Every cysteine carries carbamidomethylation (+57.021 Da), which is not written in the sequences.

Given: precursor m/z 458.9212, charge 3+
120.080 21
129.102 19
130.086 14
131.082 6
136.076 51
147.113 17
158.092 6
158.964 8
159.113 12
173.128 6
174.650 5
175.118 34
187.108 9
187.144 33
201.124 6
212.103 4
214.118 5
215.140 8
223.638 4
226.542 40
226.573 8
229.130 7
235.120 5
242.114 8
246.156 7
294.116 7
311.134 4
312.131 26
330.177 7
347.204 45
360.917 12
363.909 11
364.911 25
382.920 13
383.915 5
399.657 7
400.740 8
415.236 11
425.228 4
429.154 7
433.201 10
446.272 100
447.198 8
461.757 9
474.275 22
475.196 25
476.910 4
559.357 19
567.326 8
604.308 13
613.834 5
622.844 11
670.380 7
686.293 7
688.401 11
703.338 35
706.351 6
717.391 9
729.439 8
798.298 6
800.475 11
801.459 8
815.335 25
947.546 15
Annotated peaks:
y1: 147.113
y6: 729.439
y7: 800.475
y7++: 400.740
y8: 947.546
y8++: 474.275
y10++: 567.326
b2: 242.114
y1-H2O: 129.102
y1-NH3: 130.086
y11-NH3++: 622.844
b3-H2O: 311.134
a2: 214.118
immonium F: 120.080
Match: [+42.0106]-AQSVFASRPNKK, probability 90%
Mods: acetylation on the N-terminus
Theoretical neutral mass: 1373.7415 Da
Mass error: +0.2 ppm
Source protein: Phosphomannomutase (FOMPIDRAFT_1060049, S8E8F7)
Protein positions: 2-13
Neutral mass: 1373.742 Da
Residues the ladder does not order: A1-Q2, S3-V4, S7-K11

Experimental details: The sample is from Fomitopsis pinicola. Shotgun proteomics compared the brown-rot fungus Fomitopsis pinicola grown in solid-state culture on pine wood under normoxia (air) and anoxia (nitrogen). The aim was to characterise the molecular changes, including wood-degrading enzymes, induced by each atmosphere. Peptides were produced with trypsin as the protease. The instrument used was Orbitrap Exploris 480.